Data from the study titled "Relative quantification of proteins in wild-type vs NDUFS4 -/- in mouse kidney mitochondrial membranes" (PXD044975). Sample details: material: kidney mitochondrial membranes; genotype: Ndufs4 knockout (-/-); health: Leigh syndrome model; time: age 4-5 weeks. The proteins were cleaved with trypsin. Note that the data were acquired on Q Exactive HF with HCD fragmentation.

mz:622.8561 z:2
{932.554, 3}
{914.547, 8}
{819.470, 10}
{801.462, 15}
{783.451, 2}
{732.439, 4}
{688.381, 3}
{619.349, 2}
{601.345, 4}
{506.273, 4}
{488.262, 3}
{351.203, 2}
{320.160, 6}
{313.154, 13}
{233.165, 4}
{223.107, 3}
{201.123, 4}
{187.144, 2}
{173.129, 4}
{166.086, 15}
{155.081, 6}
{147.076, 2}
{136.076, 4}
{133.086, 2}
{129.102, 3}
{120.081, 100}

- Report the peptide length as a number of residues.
  Residue count: 11.

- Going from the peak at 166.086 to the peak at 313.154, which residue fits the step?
  Peak-to-peak difference 147.068; matches phenylalanine (F), residue mass 147.068.

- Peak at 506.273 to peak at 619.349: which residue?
  The observed gap, 113.076, agrees with the residue mass of leucine or isoleucine (L/I), 113.084.

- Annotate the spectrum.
  166.086: y1 +F; 313.154: y2 +F; 506.273: b5; 619.349: b6 +I; 732.439: b7 +L; 819.470: b8 +S; 932.554: b9 +L; 488.262: b5-H2O; 601.345: b6-H2O; 801.462: b8-H2O; 914.547: b9-H2O; 155.081: internal GP; 173.129: internal LS-CO; 201.123: internal LS; 120.081: imm F

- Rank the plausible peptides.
  #1 LGPHTILSLFF: 0.99

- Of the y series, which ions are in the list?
  y1 and y2.